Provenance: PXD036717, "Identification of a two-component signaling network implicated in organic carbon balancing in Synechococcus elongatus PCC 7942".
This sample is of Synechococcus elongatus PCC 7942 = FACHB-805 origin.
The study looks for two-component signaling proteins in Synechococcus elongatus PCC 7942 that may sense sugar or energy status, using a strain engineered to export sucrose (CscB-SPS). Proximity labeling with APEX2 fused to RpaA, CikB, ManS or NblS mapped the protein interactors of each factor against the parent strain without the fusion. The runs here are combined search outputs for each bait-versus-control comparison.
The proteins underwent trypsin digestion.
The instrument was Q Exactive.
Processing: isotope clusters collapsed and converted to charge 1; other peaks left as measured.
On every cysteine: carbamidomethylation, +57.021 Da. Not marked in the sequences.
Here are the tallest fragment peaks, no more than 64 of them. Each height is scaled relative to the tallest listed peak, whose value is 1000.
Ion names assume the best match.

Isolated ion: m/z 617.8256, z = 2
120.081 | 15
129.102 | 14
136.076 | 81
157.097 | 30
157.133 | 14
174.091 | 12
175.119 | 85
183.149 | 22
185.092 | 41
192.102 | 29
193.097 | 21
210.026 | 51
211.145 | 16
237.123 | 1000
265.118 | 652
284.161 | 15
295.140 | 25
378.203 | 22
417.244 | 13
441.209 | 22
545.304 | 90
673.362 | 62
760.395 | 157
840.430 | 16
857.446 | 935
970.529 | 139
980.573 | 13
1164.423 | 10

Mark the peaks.
- 237.123: a2
- 857.446: y8
- 265.118: b2
- 760.395: y7
- 970.529: y9
- 545.304: y5
- 175.119: y1
- 136.076: immonium Y
- 673.362: y6
- 185.092: internal PS
- 157.097: internal PS-CO
- 441.209: internal PSQGA
- 378.203: b3
- 183.149: internal LP-CO
- 211.145: internal LP
- 417.244: y3

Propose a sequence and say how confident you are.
{"TYLPSQGAIER": "99%"}

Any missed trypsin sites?
Zero.

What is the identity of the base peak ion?
The peak at m/z 237.123 comes from a2, that is, the first 2 residues (TY), charge 1+, minus CO.